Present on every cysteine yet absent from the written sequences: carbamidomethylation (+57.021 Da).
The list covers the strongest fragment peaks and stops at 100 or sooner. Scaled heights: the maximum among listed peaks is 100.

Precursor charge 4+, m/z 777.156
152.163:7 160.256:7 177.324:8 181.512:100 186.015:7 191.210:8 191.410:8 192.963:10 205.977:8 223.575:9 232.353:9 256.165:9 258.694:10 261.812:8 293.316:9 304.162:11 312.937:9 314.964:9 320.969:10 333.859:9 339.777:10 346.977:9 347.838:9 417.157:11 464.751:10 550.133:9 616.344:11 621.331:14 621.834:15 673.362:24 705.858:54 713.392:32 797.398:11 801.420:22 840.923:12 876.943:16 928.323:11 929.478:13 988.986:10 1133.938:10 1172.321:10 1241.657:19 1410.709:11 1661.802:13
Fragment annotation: internal AAL = 256.165, y2 = 304.162, b5 = 417.157, y6 = 616.344, y7 = 673.362, y13^2+ = 705.858, b9-H2O = 797.398, y8 = 801.420, y16^2+ = 840.923, y9 = 929.478, b13 = 1241.657, y13 = 1410.709
Match: AGCGAALTLLLEALAAAQPQQQQQGAAAVER
Assignment confidence: high
Share of listed intensity explained: 33% | Cleavages seen: 9 of 30 | From protein: Uncharacterized protein (CHLRE_15g634600v5, A0A2K3CWC1) | Protein positions: 2142-2172 | Taxon: Chlamydomonas reinhardtii

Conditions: The sample comes from Chlamydomonas reinhardtii. Sample conditions: strain: CC-4422 (dhc1b-3, mt+); genotype: dhc1b-3 temperature-sensitive dynein-2 heavy chain mutant; material: cilia; treatment: 34 °C for 10 hours, in situ DSSO cross-linking; medium: Tris-acetate-phosphate (TAP); extract: DSSO cross-linked peptides, size exclusion chromatography fraction; fraction: SEC A4. The digesting enzyme was trypsin. Which instrument? Orbitrap Eclipse.